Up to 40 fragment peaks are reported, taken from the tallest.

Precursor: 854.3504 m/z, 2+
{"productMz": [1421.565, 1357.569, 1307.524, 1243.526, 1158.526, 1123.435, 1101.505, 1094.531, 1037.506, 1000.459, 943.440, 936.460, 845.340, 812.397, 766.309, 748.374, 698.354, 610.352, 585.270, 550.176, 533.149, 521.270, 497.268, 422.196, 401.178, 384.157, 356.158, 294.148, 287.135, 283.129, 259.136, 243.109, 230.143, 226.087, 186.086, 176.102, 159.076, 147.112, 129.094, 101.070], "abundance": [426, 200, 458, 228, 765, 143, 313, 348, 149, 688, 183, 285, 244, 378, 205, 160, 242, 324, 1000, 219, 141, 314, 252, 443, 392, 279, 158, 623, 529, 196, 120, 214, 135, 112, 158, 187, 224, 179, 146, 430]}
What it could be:
#1 TGQNC[Methylthio]GTGMNIYQM[Oxidation]K: 0.99
Modifications: methylthio (MMTS) blocking on C5 and oxidation on M14; Precursor error: -1.3 ppm; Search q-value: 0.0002; Neutral mass: 1706.686 Da
Ions assigned:
147.112	y1
294.148	y2
585.270	y4
698.354	y5
812.397	y6
943.440	y7
1000.459	y8
1101.505	y9
1158.526	y10
1307.524	y11
1421.565	y12
159.076	b2
287.135	b3
401.178	b4
550.176	b5
1123.435	b11
521.270	y4-CH4SO
936.460	y8-CH4SO
1037.506	y9-CH4SO
1094.531	y10-CH4SO
1243.526	y11-CH4SO
1357.569	y12-CH4SO
766.309	y13-H2O++
533.149	b5-NH3
845.340	prec-H2O++
186.086	internal GQ
243.109	internal QN
101.070	immonium Q

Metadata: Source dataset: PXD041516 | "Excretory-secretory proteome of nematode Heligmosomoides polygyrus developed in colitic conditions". The sample comes from Heligmosomoides polygyrus bakeri. The study compares the excretory-secretory proteins of Heligmosomoides polygyrus bakeri fourth-stage larvae, males and females, that developed in mice with dextran sulphate sodium-induced colitis or in untreated control mice. Larvae were collected six days after infection, cultured by sex, and their secreted proteins identified by LC-MS/MS. L4 larvae collected 6 days post infection, cultured in vitro by sex; excretory-secretory proteins trypsin digested; LC-MS/MS on LTQ Orbitrap Elite (HCD); Mascot search against NCBInr Nematoda. Enzyme used for proteolysis: trypsin. Measured on LTQ Orbitrap Elite.